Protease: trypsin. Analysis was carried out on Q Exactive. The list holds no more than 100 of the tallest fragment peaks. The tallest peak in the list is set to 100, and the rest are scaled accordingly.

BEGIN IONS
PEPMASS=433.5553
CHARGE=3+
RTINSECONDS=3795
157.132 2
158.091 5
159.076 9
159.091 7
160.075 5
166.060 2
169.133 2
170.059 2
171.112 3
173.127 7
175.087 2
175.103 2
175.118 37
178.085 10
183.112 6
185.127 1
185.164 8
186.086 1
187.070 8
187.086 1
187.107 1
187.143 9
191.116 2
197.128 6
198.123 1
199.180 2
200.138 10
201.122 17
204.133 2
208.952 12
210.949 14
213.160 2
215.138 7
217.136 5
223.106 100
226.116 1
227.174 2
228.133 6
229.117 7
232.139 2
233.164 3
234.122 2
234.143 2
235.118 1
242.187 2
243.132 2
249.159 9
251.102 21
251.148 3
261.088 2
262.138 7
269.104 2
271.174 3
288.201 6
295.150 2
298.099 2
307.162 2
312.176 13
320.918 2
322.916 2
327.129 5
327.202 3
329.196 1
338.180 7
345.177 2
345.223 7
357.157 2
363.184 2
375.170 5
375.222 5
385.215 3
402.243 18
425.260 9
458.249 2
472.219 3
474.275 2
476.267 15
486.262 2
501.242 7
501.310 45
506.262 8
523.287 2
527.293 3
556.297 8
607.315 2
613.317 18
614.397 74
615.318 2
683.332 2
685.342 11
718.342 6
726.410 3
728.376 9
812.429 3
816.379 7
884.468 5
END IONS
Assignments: 175.118 = y1, 232.139 = y2, 345.223 = y3, 476.267 = y4, 613.317 = y5, 307.162 = y5++, 726.410 = y6, 884.468 = y8, 229.117 = b2, 158.091 = y1-NH3, 458.249 = y4-H2O, 201.122 = a2
Sequence: IDADGTIHMIGR, probability 99%
PTMs: none; Chemical formula: C54H91N17O18S; Mass error: -0.6 ppm; Observed mass: 1297.644 Da